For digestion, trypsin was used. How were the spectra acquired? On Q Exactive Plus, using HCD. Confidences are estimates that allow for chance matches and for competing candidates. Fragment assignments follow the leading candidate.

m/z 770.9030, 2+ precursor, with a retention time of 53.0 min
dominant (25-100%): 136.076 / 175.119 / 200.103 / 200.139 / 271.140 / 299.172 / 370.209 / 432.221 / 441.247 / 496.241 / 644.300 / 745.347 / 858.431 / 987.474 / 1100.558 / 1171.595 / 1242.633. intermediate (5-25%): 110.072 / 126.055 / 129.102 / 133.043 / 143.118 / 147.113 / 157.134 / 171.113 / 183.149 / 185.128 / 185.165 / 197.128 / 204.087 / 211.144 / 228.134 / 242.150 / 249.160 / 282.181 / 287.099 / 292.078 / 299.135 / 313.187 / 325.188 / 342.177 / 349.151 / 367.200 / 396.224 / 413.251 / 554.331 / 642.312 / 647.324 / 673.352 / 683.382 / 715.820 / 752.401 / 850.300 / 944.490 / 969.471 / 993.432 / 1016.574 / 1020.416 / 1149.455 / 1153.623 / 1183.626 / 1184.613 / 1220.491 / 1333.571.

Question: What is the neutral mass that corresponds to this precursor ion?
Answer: First m/z − 1.00728, then × 2: 1539.791 Da.

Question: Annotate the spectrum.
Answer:
175.119  y1 +R
432.221  y3 +QE
644.300  y5 +PD
745.347  y6 +T
858.431  y7 +L
987.474  y8 +E
1100.558  y9 +L
1171.595  y10 +A
1242.633  y11 +A
171.113  b2 +VA
299.172  b3 +Q
370.209  b4 +A
441.247  b5 +A
554.331  b6 +L
969.471  y8-H2O
143.118  a2
413.251  a5
157.134  int(AL-CO)
185.128  int(AL)
200.103  int(AQ)
271.140  int(AQA)
342.177  int(AQAA)

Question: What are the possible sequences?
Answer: {"VAQAALELTPDQER": 0.99}